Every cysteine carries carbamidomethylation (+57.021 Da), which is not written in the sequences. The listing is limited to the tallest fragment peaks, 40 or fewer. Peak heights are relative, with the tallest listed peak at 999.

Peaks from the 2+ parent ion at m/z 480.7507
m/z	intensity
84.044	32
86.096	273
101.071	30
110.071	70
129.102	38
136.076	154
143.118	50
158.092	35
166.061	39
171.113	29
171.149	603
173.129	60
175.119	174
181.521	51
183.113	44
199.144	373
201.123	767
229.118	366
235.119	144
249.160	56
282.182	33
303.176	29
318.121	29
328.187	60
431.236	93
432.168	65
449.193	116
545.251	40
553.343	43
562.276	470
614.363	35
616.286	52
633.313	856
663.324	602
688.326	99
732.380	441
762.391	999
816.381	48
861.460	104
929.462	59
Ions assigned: 175.12 y1 +R, 303.18 y2 +Q, 431.24 y3 +Q, 562.28 y4 +M, 633.31 y5 +A, 732.38 y6 +V, 229.12 b2 +DL, 328.19 b3 +V, 158.09 y1-NH3, 545.25 y4-NH3, 616.29 y5-NH3, 201.12 a2, 143.12 int VA-CO, 171.11 int VA, 84.04 imm(Q-NH3), 86.10 imm(L/I), 101.07 imm(Q)
First choice: DLVAMQQR (prob. 0.99)
Modified residues: none | Error: +1.0 ppm | Protein match: Signal recognition particle subunit SRP72 (TGME49_275802, S8GJ89) | Protein's organism: Toxoplasma gondii | Precursor neutral mass: 959.487 Da | Order not shown by the fragments: D1-L2
Apparently also in the isolation window: VVVTLNCR, 2+, precursor 480.77. Ions: 199.14 b2, 449.19 y3, 663.32 y5, 762.39 y6, 861.46 y7

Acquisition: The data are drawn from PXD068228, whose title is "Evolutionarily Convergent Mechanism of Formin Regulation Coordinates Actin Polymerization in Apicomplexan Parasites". Biological source: Toxoplasma gondii ME49. Conditions of this sample: strain: ME49; extract: in-gel tryptic digest. Proteolysis: trypsin. Instrument | Orbitrap Eclipse.